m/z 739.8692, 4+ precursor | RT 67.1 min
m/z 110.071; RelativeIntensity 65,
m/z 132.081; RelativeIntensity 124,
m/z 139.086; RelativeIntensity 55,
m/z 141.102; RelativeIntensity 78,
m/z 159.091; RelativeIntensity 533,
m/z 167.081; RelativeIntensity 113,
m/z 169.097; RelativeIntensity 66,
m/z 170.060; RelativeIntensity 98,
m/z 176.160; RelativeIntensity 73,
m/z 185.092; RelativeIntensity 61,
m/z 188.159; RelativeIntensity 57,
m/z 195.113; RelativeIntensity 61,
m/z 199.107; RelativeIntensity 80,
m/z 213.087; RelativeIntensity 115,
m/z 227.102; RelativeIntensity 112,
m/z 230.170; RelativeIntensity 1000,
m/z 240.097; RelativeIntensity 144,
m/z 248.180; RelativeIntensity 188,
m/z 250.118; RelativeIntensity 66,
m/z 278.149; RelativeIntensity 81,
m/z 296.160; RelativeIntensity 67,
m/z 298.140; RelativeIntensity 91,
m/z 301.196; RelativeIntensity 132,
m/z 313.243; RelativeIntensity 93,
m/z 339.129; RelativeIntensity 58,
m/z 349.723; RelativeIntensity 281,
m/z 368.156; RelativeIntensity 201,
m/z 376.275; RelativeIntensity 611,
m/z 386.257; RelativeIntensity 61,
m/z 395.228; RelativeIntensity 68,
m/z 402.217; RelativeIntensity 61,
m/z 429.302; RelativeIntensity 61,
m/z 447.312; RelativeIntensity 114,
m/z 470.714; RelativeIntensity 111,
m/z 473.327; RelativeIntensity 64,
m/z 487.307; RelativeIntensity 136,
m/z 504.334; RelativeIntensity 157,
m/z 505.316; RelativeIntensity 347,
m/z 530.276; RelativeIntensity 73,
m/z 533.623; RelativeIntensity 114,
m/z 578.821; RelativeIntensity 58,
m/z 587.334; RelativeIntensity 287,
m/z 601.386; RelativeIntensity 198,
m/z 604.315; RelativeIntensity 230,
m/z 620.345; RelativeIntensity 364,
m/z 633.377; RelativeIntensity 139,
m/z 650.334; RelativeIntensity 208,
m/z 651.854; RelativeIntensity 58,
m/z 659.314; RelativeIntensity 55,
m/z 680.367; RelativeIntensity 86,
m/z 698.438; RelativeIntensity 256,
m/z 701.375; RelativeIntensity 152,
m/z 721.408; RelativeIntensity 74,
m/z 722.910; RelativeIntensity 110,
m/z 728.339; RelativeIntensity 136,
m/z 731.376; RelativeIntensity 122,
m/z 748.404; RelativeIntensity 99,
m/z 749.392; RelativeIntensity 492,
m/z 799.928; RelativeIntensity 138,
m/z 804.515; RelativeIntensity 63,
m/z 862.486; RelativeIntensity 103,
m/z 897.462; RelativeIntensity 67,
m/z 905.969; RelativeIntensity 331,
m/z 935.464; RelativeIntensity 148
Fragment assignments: 376.28 (y1), 505.32 (y2), 620.35 (y3), 749.39 (y4), 935.46 (y5), 701.38 (b4), 587.33 (b6^2), 651.85 (b7^2), 680.37 (b8^2), 487.31 (y2-18), 731.38 (y4-18), 578.82 (b6-17^2), 799.93 (b11-98^2), 905.97 (b13-98^2), 159.09 (imm. W), 230.17 (intact tag)
Call: [TMT6plex]-RAEDK[TMT6plex]DEGIGS[Phospho]PDIWEDEK[TMT6plex] (high, 99%)
Theoretical neutral mass: 2955.4471 Da | Mass error: +0.2 ppm | Matched intensity: 48% | Bonds covered: 9 of 18 | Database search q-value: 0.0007 | Protein: Transcription factor AP-4 (TFAP4, Q01664) | Position in protein: 129-147 | Protein's organism: Homo sapiens | Measured neutral mass: 2955.448 Da

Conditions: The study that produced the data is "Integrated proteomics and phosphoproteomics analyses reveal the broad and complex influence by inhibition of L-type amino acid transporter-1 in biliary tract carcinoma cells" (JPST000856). Organism(s): Homo sapiens. Sample details: strain: KKU-213; material: biliary tract cancer cells; extract: IMAC phosphopeptide enrichment. Digestion: trypsin. Note that the instrument was Q Exactive.